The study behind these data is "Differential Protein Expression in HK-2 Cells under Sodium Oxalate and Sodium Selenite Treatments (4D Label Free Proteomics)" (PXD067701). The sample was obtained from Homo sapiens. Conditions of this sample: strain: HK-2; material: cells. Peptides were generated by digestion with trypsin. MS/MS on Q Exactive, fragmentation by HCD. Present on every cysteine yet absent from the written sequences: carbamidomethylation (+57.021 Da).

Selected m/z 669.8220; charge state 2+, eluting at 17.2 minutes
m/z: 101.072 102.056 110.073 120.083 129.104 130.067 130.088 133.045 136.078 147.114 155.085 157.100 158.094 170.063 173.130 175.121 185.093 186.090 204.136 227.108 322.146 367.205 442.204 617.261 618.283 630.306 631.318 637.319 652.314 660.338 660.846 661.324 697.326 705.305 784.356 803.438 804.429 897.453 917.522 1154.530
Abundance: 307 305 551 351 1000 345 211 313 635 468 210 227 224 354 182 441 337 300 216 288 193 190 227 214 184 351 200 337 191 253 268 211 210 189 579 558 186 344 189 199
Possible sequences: {"SPEQISSQDYGK": "strong, 90%"}
Modified residues: none
Share of listed intensity explained: 44%
Cleavages seen: 7 of 11
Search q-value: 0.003
Protein's organism: Homo sapiens
Peptide ends: one end was not made by the enzyme
Explained peaks: 101.072 [imm. Q], 102.056 [imm. E], 129.104 [y1-H2O], 130.088 [y1-NH3], 136.078 [imm. Y], 147.114 [y1], 157.100 [a2], 185.093 [b2], 204.136 [y2], 367.205 [y3], 442.204 [b4], 697.326 [y6], 784.356 [y7], 897.453 [y8], 1154.530 [y10]